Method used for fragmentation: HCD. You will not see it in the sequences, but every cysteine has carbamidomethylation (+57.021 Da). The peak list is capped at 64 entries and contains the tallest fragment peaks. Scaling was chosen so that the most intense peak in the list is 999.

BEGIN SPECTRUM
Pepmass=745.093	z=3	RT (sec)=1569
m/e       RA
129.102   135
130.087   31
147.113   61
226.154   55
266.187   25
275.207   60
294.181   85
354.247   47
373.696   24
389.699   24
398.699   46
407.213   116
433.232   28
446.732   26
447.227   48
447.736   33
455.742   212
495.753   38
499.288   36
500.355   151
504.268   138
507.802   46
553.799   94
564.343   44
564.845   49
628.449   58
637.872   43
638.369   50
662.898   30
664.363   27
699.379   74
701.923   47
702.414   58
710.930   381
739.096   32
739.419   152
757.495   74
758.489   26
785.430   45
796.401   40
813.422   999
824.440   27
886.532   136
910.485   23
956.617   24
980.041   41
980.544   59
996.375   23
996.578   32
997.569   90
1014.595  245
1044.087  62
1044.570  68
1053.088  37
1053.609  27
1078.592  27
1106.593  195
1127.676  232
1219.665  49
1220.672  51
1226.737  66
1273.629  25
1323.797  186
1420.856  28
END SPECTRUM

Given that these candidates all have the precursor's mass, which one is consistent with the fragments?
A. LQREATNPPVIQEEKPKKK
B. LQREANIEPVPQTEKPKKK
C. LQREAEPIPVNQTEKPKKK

A.

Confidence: 0.99
Peaks accounted for: y1 = 147.113, y2 = 275.207, y4 = 500.355, y5 = 628.449, y6 = 757.495, y7 = 886.532, y8 = 1014.595, y8 2+ = 507.802, y9 = 1127.676, y9 2+ = 564.343, y10 = 1226.737, y11 = 1323.797, y12 = 1420.856, y12 2+ = 710.930, y17 2+ = 996.578, b6 = 699.379, b7 = 813.422, b7 2+ = 407.213, b8 = 910.485, b8 2+ = 455.742, b9 2+ = 504.268, b10 = 1106.593, b10 2+ = 553.799, b11 = 1219.665, b17 2+ = 980.041, b18 2+ = 1044.087, y1-H2O = 129.102, y1-NH3 = 130.087, y8-NH3 = 997.569, y8-NH3 2+ = 499.288, y12-H2O 2+ = 701.923, y12-NH3 2+ = 702.414, b7-NH3 = 796.401, b7-NH3 2+ = 398.699, b8-H2O 2+ = 446.732, b8-NH3 2+ = 447.227, b9-NH3 2+ = 495.753, a7 = 785.430, prec-H2O 3+ = 739.096, prec-NH3 3+ = 739.419, internal KP = 226.154, internal PPV = 294.181, internal KPK = 354.247, internal PPVIQE = 664.363, y9 2+ M+1 = 564.845, b17 2+ M+1 = 980.544, b11 M+1 = 1220.672